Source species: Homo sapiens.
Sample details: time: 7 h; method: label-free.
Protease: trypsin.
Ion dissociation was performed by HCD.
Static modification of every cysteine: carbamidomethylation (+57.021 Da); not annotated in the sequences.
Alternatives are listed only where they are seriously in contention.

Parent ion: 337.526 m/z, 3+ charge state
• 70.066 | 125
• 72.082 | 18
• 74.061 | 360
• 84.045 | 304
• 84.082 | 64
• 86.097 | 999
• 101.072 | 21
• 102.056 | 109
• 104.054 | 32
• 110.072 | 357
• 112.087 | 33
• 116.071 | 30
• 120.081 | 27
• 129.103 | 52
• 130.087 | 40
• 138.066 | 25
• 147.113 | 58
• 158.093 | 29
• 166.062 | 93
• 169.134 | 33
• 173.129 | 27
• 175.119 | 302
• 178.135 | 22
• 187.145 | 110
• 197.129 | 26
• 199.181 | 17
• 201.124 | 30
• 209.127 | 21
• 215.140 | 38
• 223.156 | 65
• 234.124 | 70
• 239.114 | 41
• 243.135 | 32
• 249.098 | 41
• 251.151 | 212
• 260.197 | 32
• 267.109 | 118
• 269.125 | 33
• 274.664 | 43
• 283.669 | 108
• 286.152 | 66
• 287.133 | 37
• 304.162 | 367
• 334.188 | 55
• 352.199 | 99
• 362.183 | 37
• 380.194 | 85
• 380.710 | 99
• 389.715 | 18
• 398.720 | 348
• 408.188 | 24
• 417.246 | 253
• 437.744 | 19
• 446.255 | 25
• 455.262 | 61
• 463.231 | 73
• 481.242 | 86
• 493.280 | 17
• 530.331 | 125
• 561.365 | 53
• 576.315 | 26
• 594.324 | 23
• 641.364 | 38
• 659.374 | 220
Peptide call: TLHELLER - 99%
PTMs: none
Formula: C44H75N13O14
Calculated monoisotopic mass: 1009.5556 Da
Explained intensity: 81%
Source protein: SAM and SH3 domain-containing protein 3 (SASH3, O75995)
Position in protein: 256-263
Species: Homo sapiens
Observed mass: 1009.556 Da
Peak assignments: y1+ (175.119); y2+ (304.162); y3+ (417.246); y3++ (209.127); y4+ (530.331); y5+ (659.374); y6++ (398.720); y7++ (455.262); b2+ (215.140); b3+ (352.199); b4+ (481.242); b5+ (594.324); y1-NH3+ (158.093); y2-H2O+ (286.152); y2-NH3+ (287.133); y5-H2O+ (641.364); y6-H2O++ (389.715); y7-H2O++ (446.255); b2-H2O+ (197.129); b3-H2O+ (334.188); b4-H2O+ (463.231); b5-H2O+ (576.315); a1+ (74.061); a2+ (187.145); int LH-CO (223.156); int HE-CO (239.114); int EL (243.135); int HE-H2O (249.098); int LH (251.151); int HE (267.109); int LHE-H2O (362.183); int LHE (380.194); int LHEL (493.280); imm E-H2O (84.045); imm L/I (86.097); imm E (102.056); imm H (110.072); imm R-NH3 (112.087)